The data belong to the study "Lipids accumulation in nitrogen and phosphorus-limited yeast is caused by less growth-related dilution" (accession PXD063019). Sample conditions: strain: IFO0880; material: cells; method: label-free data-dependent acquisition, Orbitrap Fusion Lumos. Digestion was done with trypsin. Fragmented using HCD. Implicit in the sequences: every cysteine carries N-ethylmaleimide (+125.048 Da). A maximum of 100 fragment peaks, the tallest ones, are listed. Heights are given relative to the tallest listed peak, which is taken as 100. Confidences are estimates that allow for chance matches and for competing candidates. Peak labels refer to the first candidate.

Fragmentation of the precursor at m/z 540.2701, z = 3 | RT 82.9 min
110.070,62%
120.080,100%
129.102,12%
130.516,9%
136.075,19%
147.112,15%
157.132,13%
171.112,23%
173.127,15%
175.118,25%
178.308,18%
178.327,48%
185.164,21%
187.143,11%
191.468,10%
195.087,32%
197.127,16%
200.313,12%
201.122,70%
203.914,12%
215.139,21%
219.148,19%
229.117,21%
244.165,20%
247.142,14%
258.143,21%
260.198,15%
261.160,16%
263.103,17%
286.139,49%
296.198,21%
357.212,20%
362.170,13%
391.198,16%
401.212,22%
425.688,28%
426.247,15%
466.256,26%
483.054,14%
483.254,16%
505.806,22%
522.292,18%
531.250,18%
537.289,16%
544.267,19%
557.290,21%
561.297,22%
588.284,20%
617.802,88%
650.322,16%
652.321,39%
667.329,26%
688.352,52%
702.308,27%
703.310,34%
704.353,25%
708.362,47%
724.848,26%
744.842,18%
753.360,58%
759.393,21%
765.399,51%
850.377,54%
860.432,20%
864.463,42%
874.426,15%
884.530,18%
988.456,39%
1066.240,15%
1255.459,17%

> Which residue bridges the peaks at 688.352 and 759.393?
The gap is 71.041, which matches alanine (A), residue mass 71.037.

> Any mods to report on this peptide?
The answer is no.

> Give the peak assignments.
175.118: y1, 688.352: y6, 759.393: y7, 988.456: y9, 544.267: y10^2, 617.802: y11^2, 667.329: y12^2, 724.848: y13^2, 753.360: y14^2, 171.112: b2, 286.139: b3, 466.256: y4-H2O, 744.842: y14-NH3^2, 258.143: a3, 362.170: internal-DVF, 110.070: imm(H), 120.080: imm(F)

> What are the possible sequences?
LGDVFVNDAFGTAHR
Match confidence: secure

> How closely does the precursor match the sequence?
The error is -0.9 ppm, given a calculated m/z of 540.2706.